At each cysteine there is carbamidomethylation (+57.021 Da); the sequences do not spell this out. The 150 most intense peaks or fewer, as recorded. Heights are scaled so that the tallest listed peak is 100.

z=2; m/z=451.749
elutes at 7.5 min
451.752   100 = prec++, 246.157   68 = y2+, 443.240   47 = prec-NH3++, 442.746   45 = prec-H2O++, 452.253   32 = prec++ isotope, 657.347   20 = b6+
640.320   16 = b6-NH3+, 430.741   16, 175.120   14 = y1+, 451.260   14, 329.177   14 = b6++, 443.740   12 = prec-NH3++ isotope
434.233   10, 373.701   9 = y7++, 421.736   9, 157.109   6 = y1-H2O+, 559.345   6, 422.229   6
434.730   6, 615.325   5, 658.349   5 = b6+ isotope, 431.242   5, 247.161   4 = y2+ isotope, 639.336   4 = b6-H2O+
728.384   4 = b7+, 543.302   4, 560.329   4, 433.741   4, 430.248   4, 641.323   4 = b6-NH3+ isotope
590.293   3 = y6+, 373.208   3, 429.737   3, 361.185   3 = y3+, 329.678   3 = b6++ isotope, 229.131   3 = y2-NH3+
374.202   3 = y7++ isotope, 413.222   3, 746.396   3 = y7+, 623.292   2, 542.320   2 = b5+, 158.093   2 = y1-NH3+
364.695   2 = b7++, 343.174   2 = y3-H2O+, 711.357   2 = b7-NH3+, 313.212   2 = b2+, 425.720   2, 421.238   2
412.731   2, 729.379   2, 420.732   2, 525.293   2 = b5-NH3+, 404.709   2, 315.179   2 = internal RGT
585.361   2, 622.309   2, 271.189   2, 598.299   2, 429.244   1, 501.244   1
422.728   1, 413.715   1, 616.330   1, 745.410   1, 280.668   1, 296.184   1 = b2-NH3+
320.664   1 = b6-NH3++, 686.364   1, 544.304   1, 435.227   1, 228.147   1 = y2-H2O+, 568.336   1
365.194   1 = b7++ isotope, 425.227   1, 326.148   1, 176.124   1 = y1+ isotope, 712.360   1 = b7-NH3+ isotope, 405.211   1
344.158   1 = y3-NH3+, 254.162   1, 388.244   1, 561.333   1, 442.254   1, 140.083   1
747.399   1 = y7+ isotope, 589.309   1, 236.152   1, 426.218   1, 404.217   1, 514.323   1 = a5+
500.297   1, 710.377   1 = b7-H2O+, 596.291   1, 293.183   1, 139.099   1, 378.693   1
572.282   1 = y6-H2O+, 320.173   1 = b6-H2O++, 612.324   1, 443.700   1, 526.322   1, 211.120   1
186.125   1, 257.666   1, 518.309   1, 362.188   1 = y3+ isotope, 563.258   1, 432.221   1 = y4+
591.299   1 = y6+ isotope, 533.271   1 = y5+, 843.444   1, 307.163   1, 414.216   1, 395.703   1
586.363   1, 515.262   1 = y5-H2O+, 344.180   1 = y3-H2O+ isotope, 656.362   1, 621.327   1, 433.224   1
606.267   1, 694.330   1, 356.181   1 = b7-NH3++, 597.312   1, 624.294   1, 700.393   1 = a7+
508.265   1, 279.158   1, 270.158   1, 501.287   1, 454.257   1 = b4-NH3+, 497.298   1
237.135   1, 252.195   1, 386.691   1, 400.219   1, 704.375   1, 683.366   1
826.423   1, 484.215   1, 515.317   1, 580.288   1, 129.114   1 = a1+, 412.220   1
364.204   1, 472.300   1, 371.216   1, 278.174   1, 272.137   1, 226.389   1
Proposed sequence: RRGTAN[+0.9840]AR
How sure: 98%
Also possible: none
PTMs: deamidation on N6; Chemical formula: C34H63N17O12; Intensity explained: 74%; Protein: Ribosomal protein L19 (LOC113496638, A0A7E5VTX2); Position in protein: 81-88; Organism: Trichoplusia ni; Measured neutral mass: 901.483 Da; Order not shown by the fragments: none

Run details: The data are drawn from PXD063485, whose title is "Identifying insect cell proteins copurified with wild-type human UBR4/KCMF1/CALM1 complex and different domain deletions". The sample was prepared from Trichoplusia ni. Sample details: strain: High Five cells; material: purified recombinant human UBR4/KCMF1/CALM1 complex with copurified insect proteins; extract: HisTrap affinity and size-exclusion purification. The sample was digested using trypsin. Note that the data were acquired on Orbitrap Exploris 480 with HCD fragmentation.